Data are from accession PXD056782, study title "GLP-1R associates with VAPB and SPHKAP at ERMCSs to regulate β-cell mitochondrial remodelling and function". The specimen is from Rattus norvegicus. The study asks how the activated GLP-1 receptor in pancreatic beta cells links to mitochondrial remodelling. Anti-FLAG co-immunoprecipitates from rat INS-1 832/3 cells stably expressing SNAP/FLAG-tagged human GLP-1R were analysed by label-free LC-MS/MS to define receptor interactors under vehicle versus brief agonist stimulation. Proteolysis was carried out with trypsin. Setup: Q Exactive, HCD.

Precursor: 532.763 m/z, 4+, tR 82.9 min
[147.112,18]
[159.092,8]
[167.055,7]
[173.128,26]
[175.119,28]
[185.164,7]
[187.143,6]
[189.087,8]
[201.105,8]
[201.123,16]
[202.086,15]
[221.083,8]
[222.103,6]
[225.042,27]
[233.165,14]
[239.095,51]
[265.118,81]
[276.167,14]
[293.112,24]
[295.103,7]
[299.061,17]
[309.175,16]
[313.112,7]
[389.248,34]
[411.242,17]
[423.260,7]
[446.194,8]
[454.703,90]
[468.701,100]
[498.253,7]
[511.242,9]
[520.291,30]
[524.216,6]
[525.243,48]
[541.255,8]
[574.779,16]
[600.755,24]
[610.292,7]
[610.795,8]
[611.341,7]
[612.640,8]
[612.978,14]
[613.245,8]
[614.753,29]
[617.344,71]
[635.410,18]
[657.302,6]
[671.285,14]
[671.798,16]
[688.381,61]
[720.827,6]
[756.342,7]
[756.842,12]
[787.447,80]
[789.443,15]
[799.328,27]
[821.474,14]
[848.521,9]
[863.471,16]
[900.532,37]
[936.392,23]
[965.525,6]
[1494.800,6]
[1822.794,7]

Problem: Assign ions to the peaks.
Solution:
175.119  y1
276.167  y2
389.248  y3
520.291  y4
617.344  y5
309.175  y5²⁺
688.381  y6
787.447  y7
900.532  y8
612.640  y15³⁺
293.112  b2
614.753  b9²⁺
671.285  b10²⁺
720.827  b11²⁺
756.342  b12²⁺
265.118  a2
159.092  imm. W
612.978  y15³⁺ iso1
756.842  b12²⁺ iso1

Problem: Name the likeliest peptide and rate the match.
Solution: YEPDRDEWHLVAPMLTR
Conf.: 0.99
Close rivals: none in contention

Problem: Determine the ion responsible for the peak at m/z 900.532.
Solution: Identity of m/z 900.532: y8 - the last 8 residues (LVAPMLTR), charge 1+.

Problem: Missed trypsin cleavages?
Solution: No cut occurred after R5, so the count is 1.